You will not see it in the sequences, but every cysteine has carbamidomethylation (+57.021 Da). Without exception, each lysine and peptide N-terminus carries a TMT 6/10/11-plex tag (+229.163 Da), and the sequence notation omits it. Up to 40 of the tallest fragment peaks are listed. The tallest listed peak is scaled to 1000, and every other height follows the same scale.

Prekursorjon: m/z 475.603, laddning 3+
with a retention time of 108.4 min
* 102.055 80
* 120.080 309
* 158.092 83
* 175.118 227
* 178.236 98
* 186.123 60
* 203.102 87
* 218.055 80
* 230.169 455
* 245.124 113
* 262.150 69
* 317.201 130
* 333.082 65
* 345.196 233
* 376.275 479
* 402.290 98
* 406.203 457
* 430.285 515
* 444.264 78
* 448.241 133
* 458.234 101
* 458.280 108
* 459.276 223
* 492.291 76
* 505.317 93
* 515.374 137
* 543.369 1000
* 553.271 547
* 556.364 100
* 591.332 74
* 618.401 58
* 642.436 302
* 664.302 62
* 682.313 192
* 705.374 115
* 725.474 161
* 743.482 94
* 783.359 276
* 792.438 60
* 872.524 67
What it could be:
- SLLVTEFGSSR: very strong
PTMs: only the fixed ones
Calculated mass: 1423.7874 Da
Explained intensity: 70%
From protein: Inositol-1-monophosphatase (IMPA1, A0ABI7W7E2)
Protein's organism: Felis catus
Residues the ladder does not order: G8-S9
Matched peaks: y1 +R at 175.118, y2 +S at 262.150, y4 +GS at 406.203, y5 +F at 553.271, y6 +E at 682.313, y7 +T at 783.359, b1 +S at 317.201, b2 +L at 430.285, b3 +L at 543.369, b4 +V at 642.436, b5 +T at 743.482, b6 +E at 872.524, y1-NH3 at 158.092, y2-NH3 at 245.124, y6-H2O at 664.302, b5-H2O at 725.474, a2 at 402.290, a3 at 515.374, imm(E) at 102.055, imm(F) at 120.080, whole tag at 230.169

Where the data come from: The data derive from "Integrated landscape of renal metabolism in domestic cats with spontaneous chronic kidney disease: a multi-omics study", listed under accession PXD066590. Species sampled: Felis catus. The sample: material: kidney cortex. Proteolysis was carried out with trypsin. Acquisition instrument: Orbitrap Fusion Lumos.